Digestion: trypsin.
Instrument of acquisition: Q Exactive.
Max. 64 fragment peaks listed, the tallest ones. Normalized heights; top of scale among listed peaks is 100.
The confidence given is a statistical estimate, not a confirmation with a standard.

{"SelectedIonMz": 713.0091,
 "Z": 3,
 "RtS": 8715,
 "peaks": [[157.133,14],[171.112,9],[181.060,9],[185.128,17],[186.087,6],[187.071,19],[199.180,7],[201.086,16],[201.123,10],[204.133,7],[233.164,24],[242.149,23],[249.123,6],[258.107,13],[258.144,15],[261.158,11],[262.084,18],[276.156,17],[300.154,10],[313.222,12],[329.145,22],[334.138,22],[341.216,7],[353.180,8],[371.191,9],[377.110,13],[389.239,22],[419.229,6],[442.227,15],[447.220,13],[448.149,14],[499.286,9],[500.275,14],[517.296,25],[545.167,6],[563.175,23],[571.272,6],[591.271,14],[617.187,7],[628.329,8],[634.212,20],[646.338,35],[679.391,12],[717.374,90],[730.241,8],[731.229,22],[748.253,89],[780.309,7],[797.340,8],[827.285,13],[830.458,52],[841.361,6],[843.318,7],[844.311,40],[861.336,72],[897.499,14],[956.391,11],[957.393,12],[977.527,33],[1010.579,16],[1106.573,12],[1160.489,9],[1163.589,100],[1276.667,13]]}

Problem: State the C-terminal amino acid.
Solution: K = lysine.

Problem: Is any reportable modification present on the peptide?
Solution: Yes. Modification list: oxidation on M2.

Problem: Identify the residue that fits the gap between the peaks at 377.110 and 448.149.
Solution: gap=71.039; residue=alanine (A); residue mass=71.037

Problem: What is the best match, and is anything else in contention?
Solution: NM[+15.9949]DADANLIGEFIAEQLEK (0.99)

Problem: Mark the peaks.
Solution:
internal-IA-CO 157.133
internal-IG 171.112
internal-IA 185.128
internal-AN 186.087
internal-DA 187.071
internal-AE 201.086
internal-FI-CO 233.164
internal-QL 242.149
internal-EQ 258.107
y2-H2O 258.144
internal-FI 261.158
b2 262.084
y2 276.156
internal-IGE 300.154
internal-AEQ 329.145
internal-GEF 334.138
internal-NLI 341.216
internal-EQL-H2O 353.180
internal-EQL 371.191
b3 377.110
y3 389.239
internal-IAEQ 442.227
internal-IGEF 447.220
b4 448.149
y4-H2O 499.286
y4-NH3 500.275
y4 517.296
b5-H2O 545.167
b5 563.175
b6-NH3 617.187
y5-H2O 628.329
b6 634.212
y5 646.338
y6 717.374
b7-H2O 730.241
b7-NH3 731.229
b7 748.253
b8-CH4SO 797.340
y7 830.458
b8-NH3 844.311
b8 861.336
b9-NH3 957.393
y8 977.527
y9 1106.573
b11 1160.489
y10 1163.589
y11 1276.667

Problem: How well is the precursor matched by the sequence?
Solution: The expected m/z is 713.0088, making the error +0.5 ppm.